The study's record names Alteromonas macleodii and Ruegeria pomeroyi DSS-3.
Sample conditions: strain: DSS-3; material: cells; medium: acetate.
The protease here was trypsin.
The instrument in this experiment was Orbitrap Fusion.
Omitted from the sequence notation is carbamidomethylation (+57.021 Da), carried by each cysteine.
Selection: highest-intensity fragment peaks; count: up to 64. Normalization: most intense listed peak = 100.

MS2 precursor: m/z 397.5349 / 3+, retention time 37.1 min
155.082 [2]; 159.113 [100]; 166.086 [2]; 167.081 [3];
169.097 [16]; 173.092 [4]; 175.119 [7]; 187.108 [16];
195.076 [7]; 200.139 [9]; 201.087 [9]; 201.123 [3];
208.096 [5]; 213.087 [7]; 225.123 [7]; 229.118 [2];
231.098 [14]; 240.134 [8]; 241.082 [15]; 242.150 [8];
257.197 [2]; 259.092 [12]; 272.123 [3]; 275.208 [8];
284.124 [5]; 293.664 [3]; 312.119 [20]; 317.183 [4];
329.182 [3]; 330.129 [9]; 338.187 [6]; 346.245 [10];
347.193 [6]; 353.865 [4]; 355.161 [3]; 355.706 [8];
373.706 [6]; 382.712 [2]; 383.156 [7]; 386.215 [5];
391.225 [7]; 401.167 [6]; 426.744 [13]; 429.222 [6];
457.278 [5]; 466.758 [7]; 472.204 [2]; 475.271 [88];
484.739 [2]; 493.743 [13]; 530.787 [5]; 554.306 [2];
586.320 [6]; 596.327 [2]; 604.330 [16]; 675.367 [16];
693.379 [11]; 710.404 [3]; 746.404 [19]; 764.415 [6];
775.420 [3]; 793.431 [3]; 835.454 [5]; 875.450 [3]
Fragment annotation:
ion	m/z
y2 +KK	275.21
y3 +A	346.25
y5 +EE	604.33
y6 +A	675.37
y6^2	338.19
y7 +A	746.40
y7^2	373.71
y8 +E	875.45
b2 +SV	187.11
y2-H2O	257.20
y4-H2O	457.28
y5-H2O	586.32
y5-H2O^2	293.66
y6-H2O^2	329.18
y8-H2O^2	429.22
y9-H2O^2	493.74
b2-H2O	169.10
a2	159.11
int(EA-CO)	173.09
int(AK)	200.14
int(EA)	201.09
int(VE-CO)	201.12
int(VE)	229.12
int(EE-CO)	231.10
int(EE-H2O)	241.08
int(EE)	259.09
int(EAA)	272.12
int(EEA-H2O)	312.12
int(EEA)	330.13
int(EEAA)	401.17
Hits:
- SVEEAAEEAKK (almost certain)
Modified residues: none; Theoretical neutral mass: 1189.5826 Da; Error: +0.2 ppm; Bond coverage: 7 of 10; Source protein: Succinate--CoA ligase [ADP-forming] subunit beta (sucC, Q5LXC4); Residues: 75-85; Organism: Ruegeria pomeroyi; Neutral mass: 1189.583 Da